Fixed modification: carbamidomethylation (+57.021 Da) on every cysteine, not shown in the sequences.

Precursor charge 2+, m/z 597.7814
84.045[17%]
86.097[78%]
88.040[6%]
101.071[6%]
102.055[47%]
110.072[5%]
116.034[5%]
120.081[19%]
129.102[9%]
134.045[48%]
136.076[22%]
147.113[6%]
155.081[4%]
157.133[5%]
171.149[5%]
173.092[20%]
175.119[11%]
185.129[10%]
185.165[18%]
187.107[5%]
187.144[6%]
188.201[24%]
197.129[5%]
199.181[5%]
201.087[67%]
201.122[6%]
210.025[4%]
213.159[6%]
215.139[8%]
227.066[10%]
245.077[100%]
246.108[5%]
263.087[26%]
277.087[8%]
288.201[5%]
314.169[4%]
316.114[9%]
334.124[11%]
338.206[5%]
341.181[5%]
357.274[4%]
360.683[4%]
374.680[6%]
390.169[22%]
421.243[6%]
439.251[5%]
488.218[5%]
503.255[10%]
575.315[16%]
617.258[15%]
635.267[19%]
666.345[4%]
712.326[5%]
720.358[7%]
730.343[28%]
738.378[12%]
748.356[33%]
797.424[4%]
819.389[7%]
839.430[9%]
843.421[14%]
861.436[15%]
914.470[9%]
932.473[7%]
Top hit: SGTIM[+15.9949]ELLAED (99%)
Formula: C49H83N11O21S | Theoretical neutral mass: 1193.5486 Da | Share of listed intensity explained: 72% | Cleavages seen: 6 of 10 | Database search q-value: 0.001 | Neutral mass: 1193.548 Da | Order taken from the database: S1-T3, I4-E6
Assigned peaks: 245.077 [y2-H2O], 86.097 [imm. L/I], 201.087 [AE internal], 134.045 [y1], 102.055 [imm. E], 748.356 [b7], 730.343 [b7-H2O], 263.087 [y2], 390.169 [IM[+15.9949]E internal], 173.092 [AE-CO internal], 635.267 [b6], 84.045 [imm. E-H2O], 617.258 [b6-H2O], 861.436 [b8], 843.421 [b8-H2O], 334.124 [y3], 185.129 [LA internal], 503.255 [IM[+15.9949]EL internal], 914.470 [b9-H2O], 316.114 [y3-H2O], 277.087 [M[+15.9949]E internal], 215.139 [TI internal], 932.473 [b9], 720.358 [a7], 187.144 [TI-CO internal], 88.040 [imm. D], 157.133 [LA-CO internal], 197.129 [TI-H2O internal], 116.034 [y1-H2O], 246.108 [b3], 488.218 [b5-H2O], 341.181 [b4-H2O], 314.169 [LAE internal]

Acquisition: The sample was obtained from Arabidopsis thaliana. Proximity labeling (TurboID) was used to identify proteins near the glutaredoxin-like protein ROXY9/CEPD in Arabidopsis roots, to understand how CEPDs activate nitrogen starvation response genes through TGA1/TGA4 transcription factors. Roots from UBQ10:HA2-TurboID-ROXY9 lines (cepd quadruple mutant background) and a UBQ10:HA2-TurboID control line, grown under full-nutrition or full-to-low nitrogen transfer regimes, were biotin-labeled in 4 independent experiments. Sample details: strain: Col-0; material: root; treatment: biotin 150 µM, 1 h; extract: streptavidin pull-down of biotinylated proteins. Proteins were digested with trypsin. Instrument = Q Exactive HF. The software merged each recognised isotope cluster into one peak at charge 1.